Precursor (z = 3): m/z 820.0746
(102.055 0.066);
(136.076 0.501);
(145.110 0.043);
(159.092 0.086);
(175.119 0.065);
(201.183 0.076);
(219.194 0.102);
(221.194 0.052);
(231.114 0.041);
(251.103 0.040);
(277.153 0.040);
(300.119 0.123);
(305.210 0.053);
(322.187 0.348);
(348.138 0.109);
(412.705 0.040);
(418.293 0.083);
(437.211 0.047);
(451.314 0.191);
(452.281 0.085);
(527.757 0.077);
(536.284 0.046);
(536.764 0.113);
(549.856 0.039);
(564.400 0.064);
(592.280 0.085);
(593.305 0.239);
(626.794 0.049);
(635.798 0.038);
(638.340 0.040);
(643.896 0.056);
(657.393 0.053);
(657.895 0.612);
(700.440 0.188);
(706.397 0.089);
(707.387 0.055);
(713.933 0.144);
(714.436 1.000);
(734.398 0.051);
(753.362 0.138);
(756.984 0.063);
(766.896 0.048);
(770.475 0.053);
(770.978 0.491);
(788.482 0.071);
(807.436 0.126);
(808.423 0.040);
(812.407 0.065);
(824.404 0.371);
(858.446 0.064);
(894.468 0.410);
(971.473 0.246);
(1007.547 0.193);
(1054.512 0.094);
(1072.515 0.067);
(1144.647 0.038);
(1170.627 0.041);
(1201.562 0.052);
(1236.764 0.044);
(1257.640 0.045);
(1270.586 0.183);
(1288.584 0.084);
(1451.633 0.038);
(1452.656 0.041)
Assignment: (+304.21)-FADDAFTESYISTIGVDFR
Estimated confidence: high, 99%
Chemical formula: C105[13C]7H164N25[15N]O36; Calculated mass: 2457.2007 Da; Share of listed intensity explained: 45%; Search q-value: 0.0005; From protein: Uncharacterized protein (Rab1b, B7FVL6)
Peak annotations: {"imm(E)": 102.055, "imm(Y)": 136.076, "y(1)": 175.119, "int. SY": 251.103, "int. YI": 277.153, "whole tag": 305.210, "y(2)": 322.187, "y(3)": 437.211, "b(1)": 452.281, "y(4)": 536.284, "y(5)": 593.305, "b(3)": 638.340, "y(6)": 706.397, "b(4)": 753.362, "y(7)": 807.436, "b(5)": 824.404, "y(8)": 894.468, "b(6)": 971.473, "y(9)": 1007.547, "b(7)-H2O": 1054.512, "b(7)": 1072.515, "y(10)": 1170.627, "b(8)": 1201.562, "y(11)": 1257.640, "b(9)-H2O": 1270.586, "b(9)": 1288.584}

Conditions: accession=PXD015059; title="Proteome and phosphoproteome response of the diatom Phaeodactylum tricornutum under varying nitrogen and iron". This sample is of Phaeodactylum tricornutum origin. Proteins were subjected to digestion with trypsin. The spectra were recorded on LTQ Orbitrap Velos.